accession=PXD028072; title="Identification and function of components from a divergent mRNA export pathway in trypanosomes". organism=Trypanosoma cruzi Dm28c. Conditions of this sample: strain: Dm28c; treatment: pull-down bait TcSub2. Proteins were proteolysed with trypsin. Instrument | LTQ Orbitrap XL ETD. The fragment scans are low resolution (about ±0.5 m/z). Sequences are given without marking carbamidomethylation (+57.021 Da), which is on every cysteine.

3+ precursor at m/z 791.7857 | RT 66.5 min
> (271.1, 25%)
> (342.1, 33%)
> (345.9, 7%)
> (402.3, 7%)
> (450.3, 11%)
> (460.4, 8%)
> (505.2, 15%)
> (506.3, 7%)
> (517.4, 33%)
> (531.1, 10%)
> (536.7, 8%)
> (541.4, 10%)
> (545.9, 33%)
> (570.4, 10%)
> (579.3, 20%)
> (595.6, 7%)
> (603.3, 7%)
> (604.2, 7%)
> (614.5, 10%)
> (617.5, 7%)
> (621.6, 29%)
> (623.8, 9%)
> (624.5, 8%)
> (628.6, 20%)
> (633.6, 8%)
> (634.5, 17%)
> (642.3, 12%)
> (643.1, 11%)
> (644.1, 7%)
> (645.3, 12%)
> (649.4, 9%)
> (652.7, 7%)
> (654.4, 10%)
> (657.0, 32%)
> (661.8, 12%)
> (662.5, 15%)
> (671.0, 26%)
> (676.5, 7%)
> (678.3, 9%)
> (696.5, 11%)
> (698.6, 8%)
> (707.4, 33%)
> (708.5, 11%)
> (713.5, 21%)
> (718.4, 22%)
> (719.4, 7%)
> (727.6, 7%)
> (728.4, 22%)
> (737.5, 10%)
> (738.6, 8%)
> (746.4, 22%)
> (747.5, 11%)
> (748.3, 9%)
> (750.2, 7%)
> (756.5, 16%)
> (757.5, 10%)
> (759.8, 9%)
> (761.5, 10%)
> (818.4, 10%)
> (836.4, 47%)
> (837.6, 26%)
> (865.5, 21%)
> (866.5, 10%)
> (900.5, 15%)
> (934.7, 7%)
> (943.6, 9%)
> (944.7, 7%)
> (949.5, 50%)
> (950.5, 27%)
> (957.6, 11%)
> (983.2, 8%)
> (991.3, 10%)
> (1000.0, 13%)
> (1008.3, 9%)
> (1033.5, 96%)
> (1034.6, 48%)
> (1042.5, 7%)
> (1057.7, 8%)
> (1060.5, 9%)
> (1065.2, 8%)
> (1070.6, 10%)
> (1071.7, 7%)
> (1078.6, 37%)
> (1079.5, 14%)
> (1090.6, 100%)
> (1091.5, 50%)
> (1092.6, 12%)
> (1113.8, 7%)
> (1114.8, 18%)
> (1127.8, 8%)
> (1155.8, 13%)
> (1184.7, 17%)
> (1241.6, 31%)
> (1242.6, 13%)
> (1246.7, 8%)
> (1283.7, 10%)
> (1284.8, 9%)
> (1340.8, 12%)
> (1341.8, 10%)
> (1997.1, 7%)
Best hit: FVKPTTLLGLGGVGPAFTEEIVK
Posterior probability: 99%
Intensity explained: 44%; Bonds covered: 14 of 22; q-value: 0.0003; Protein match: Malic enzyme (TCDM_00813, V5DSI1); Organism: Trypanosoma cruzi; Residues the ladder does not order: V2-K3, P4-L8, P15-A16, I21-K23
Matched peaks: 617.5: y5 | 718.4: y6 | 865.5: y7 | 1033.5: y9 | 517.4: y9++ | 1090.6: y10 | 545.9: y10++ | 595.6: y11++ | 1246.7: y12 | 623.8: y12++ | 652.7: y13++ | 737.5: y15++ | 1000.0: y20++ | 1113.8: y22++ | 900.5: b8 | 957.6: b9 | 1070.6: b10 | 1127.8: b11 | 1184.7: b12 | 1283.7: b13 | 642.3: b13++ | 1340.8: b14 | 671.0: b14++ | 943.6: b19++ | 1008.3: b20++ | 342.1: y3-NH3 | 728.4: y15-H2O++ | 633.6: b13-H2O++ | 934.7: b19-H2O++ | 1997.1: b20-H2O | 866.5: y7 isotope | 1034.6: y9 isotope | 1071.7: b10 isotope | 1091.5: y10 isotope | 1284.8: b13 isotope | 1341.8: b14 isotope